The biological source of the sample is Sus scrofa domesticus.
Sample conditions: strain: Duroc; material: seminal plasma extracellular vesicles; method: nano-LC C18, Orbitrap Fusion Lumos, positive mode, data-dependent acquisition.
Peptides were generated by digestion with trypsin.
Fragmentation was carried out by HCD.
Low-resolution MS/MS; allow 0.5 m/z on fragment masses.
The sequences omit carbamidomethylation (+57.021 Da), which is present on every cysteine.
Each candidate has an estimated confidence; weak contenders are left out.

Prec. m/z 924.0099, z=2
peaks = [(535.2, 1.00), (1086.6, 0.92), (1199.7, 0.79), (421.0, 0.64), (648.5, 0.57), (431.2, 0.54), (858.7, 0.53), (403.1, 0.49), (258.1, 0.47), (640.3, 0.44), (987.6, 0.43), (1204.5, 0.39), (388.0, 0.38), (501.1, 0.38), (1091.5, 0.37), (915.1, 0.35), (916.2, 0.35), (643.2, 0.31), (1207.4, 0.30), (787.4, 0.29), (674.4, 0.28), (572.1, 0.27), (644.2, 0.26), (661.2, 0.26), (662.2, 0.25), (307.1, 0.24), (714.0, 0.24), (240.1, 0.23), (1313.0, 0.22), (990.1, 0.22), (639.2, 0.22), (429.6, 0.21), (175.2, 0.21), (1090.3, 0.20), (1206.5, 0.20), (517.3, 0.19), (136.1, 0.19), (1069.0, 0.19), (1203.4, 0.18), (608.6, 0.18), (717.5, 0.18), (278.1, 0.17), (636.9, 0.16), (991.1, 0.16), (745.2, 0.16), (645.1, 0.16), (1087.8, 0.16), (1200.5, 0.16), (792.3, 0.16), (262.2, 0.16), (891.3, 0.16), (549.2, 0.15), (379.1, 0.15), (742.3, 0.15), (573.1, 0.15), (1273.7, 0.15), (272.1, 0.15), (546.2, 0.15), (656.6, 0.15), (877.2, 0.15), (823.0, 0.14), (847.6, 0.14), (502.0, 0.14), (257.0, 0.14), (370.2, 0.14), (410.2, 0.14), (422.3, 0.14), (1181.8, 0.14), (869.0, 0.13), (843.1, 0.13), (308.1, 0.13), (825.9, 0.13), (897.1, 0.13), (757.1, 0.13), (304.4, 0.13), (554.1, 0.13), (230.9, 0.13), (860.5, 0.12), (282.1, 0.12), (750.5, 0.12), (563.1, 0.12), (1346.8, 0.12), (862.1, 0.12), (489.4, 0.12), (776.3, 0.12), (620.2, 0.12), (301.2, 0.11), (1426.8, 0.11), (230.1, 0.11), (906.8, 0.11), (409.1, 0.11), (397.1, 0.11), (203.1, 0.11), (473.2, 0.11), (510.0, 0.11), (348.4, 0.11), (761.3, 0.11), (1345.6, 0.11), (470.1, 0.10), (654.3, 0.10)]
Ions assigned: 175.2 (y1), 431.2 (y3), 546.2 (y4), 674.4 (y5), 787.4 (y6), 858.7 (y7), 987.6 (y8), 1086.6 (y9), 1199.7 (y10), 1426.8 (y12), 714.0 (y12++), 258.1 (b3), 421.0 (b4), 535.2 (b5), 761.3 (b7), 860.5 (b8), 240.1 (b3-H2O), 403.1 (b4-H2O), 517.3 (b5-H2O), 230.1 (a3), 915.1 (prec-H2O++), 136.1 (immonium Y), 1200.5 (y10 isotope)
Call: (+27.99)-GATYNIIVEALKDQKR - 90%
Modified residues: formylation on the N-terminus
Elemental formula: C81H135N23O26
Monoisotopic mass: 1845.9949 Da
Mass error: +5.6 ppm
Backbone bonds with an ion: 12 of 15
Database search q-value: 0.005
Residues whose order the peaks leave open: G1-T3, Q14-K15